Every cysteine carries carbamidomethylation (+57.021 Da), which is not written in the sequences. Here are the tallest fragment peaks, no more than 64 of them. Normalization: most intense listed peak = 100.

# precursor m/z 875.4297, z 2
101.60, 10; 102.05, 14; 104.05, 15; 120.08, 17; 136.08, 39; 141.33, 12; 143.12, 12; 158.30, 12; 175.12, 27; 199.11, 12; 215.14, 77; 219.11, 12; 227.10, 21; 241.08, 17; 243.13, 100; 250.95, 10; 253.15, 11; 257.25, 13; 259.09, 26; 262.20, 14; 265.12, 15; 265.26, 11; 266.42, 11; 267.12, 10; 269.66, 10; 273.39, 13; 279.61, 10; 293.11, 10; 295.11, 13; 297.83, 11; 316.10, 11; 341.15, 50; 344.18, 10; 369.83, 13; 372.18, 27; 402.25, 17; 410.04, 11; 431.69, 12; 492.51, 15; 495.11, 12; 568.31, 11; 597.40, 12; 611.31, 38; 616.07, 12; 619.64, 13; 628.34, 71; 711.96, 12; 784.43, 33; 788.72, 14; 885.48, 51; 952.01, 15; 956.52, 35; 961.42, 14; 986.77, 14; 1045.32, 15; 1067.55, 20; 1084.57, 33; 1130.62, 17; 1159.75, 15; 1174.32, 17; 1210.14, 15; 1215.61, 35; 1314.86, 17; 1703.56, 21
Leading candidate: LEEYMQATGVPENLR (very high)
Theoretical neutral mass: 1748.8403 Da | Mass error: +2.6 ppm | Species: Mytilus galloprovincialis | Stretches of unproven order: L1-E2, G9-V10, P11-E12, N13-L14
Peak annotations:
imm. E	102.05
imm. M	104.05
imm. Y	136.08
y1	175.12
int PE-CO	199.11
a2	215.14
int PE	227.10
int EE-H2O	241.08
b2	243.13
int EE	259.09
int EY-CO	265.12
int YM-CO	267.12
int EY	293.11
int YM	295.11
int PEN	341.15
a3	344.18
b3	372.18
y3	402.25
y5-NH3	611.31
y5	628.34
y7	784.43
y8	885.48
y9	956.52
y10-NH3	1067.55
y10	1084.57
y11	1215.61

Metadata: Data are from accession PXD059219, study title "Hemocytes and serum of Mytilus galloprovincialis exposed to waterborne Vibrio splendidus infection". Origin (species): Mytilus galloprovincialis. The sample: run type: fraction series; material: hemocytes; tmt mix: 5 control and 5 Vibrio splendidus infected pools; fraction: high pH fraction 2. Protease for the digest: trypsin. These spectra were measured on LTQ Orbitrap Elite.